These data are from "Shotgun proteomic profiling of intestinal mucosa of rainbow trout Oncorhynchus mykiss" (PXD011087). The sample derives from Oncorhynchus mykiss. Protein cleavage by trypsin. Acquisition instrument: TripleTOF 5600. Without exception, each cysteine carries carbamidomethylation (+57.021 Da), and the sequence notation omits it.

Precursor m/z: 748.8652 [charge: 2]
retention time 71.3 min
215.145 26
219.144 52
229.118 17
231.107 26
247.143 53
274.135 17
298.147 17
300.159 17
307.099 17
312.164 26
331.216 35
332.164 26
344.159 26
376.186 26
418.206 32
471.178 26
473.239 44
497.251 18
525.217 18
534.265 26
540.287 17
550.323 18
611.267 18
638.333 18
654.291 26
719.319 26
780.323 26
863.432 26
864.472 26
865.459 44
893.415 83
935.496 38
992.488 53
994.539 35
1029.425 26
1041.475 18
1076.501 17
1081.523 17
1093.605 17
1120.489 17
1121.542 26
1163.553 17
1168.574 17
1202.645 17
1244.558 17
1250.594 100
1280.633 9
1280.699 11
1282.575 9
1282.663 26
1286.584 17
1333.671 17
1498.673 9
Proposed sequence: FVEEVICFYYK - 99%
Monoisotopic mass: 1495.7057 Da | Intensity explained: 29% | Cleavages seen: 6 of 10 | Source protein: Lipoxygenase domain-containing protein (GSONMT00027069001, A0A060Z2S6) | Protein's organism: Oncorhynchus mykiss | Neutral mass: 1495.716 Da | Residues the ladder does not order: F1-V2, C7-F8, Y9-K11
Fragment annotation: 247.143 (b2) | 376.186 (b3) | 473.239 (y3) | 780.323 (y5) | 893.415 (y6) | 992.488 (y7) | 1121.542 (y8) | 1250.594 (y9)